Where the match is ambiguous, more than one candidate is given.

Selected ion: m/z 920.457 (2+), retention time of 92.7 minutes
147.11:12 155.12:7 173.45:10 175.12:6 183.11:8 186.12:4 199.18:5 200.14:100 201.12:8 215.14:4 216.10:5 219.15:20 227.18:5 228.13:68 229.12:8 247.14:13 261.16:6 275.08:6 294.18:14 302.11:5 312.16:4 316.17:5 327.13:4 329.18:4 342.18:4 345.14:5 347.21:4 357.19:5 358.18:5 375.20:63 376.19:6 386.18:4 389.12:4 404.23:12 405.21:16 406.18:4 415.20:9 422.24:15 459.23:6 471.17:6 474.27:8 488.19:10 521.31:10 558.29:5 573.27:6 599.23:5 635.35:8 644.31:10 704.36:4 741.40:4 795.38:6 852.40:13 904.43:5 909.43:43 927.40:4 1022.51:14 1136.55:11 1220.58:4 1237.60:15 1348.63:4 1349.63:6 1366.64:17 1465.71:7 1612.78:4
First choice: NIFVETNLGGC[Carbamidomethyl]NVQFK
Posterior probability: 99%
Mods: carbamidomethylation on C11 | Monoisotopic mass: 1838.8985 Da | Explained intensity: 81% | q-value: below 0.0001 | Organism: Fusobacterium nucleatum | Stretches of unproven order: N1-I2
Identified fragments:
- y1, 147.11
- a2, 200.14
- internal-VE-CO, 201.12
- internal-TN, 216.10
- internal-FV-CO, 219.15
- b2, 228.13
- internal-VE, 229.12
- internal-FV, 247.14
- internal-IF, 261.16
- internal-C[Carbamidomethyl]N, 275.08
- y2, 294.18
- internal-ETN-H2O, 327.13
- internal-TNL, 329.18
- internal-NVQ, 342.18
- internal-ETN, 345.14
- a3, 347.21
- b3-H2O, 357.19
- b3-NH3, 358.18
- b3, 375.20
- internal-FVE, 376.19
- internal-GGC[Carbamidomethyl]N, 389.12
- y3-H2O, 404.23
- y3-NH3, 405.21
- y3, 422.24
- b4, 474.27
- y4, 521.31
- y5, 635.35
- b6, 704.36
- y6, 795.38
- y7, 852.40
- y8, 909.43
- y9, 1022.51
- y10, 1136.55
- y11-NH3, 1220.58
- y11, 1237.60
- y12-H2O, 1348.63
- y12-NH3, 1349.63
- y12, 1366.64
- y13, 1465.71
- y14, 1612.78

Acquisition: Organism(s): Fusobacterium nucleatum subsp. nucleatum ATCC 23726. The sample: strain: ATCC 23726; material: cells; genome: NZ_CP028109.1. Proteins were subjected to digestion with trypsin. Data were collected with HCD fragmentation on Orbitrap Fusion.